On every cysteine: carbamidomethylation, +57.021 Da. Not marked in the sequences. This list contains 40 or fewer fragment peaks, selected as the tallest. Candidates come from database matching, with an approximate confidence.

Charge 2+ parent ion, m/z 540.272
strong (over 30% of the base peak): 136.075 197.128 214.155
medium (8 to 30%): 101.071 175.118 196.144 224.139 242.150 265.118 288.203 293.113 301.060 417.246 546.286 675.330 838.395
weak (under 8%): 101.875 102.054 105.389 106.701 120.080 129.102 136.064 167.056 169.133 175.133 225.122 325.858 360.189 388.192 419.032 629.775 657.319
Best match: QLYEEELR
Conf.: 0.50
Other contenders: QLYEEEIR, probability 0.50
Measured neutral mass: 1078.529 Da
Peak assignments, taking the likeliest candidate: y1 (175.118), y2 (288.203), y3 (417.246), y4 (546.286), y5 (675.330), y6 (838.395), b2 (242.150), y5-H2O (657.319), b2-H2O (224.139), b2-NH3 (225.122), a1 (101.071), a2 (214.155), YE-CO internal (265.118), YE internal (293.113), immonium E (102.054), immonium Y (136.075)

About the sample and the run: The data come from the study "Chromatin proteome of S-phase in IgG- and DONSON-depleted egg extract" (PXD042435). The specimen is from Xenopus laevis. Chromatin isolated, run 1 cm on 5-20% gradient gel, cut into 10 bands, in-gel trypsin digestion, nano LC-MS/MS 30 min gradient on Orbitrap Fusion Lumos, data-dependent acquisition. The sample: material: egg extract replicating chromatin; fraction: band 08. The proteins had been digested by trypsin. Which instrument? Orbitrap Fusion Lumos.